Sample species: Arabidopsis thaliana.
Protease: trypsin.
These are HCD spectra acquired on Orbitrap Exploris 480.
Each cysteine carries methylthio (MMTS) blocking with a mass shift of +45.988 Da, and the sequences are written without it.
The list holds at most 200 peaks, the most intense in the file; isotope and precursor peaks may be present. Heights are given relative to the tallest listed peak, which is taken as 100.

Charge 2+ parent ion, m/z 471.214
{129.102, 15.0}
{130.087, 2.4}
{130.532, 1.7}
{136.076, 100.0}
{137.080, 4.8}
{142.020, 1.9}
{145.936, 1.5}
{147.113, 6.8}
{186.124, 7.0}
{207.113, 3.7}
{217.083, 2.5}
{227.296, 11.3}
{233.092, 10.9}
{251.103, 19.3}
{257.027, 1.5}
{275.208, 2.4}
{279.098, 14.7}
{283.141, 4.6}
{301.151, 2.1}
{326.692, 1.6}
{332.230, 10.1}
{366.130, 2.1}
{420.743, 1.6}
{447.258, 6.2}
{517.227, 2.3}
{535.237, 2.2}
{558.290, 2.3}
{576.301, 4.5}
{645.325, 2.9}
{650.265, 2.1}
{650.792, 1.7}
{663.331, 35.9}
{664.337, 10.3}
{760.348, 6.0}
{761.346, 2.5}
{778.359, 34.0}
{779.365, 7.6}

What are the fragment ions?
| m/z | ion |
|---|---|
| 147.11 | y1+ +K |
| 275.21 | y2+ +K |
| 332.23 | y3+ +G |
| 447.26 | y4+ +D |
| 576.30 | y5+ +E |
| 663.33 | y6+ +S |
| 778.36 | y7+ +D |
| 279.10 | b2+ +YD |
| 366.13 | b3+ +S |
| 129.10 | y1-H2O+ |
| 130.09 | y1-NH3+ |
| 558.29 | y5-H2O+ |
| 645.33 | y6-H2O+ |
| 760.35 | y7-H2O+ |
| 251.10 | a2+ |
| 186.12 | int(GK) |
| 217.08 | int(SE) |
| 301.15 | int(DGK) |
| 136.08 | imm Y |
| 137.08 | imm Y 13C |
| 664.34 | y6+ 13C |
| 761.35 | y7-H2O+ 13C |
| 779.37 | y7+ 13C |

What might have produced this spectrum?
1. YDSEDGKK | 99%

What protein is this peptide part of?
Large ribosomal subunit protein uL3z (ARP1, P17094), residues 137 to 144; it is shared, with other genes numbering 3.

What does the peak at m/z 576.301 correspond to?
For m/z 576.301, the assignment is y5+: the last 5 residues (EDGKK), charge 1+.

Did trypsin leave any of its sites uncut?
Total missed: 1 (after K7).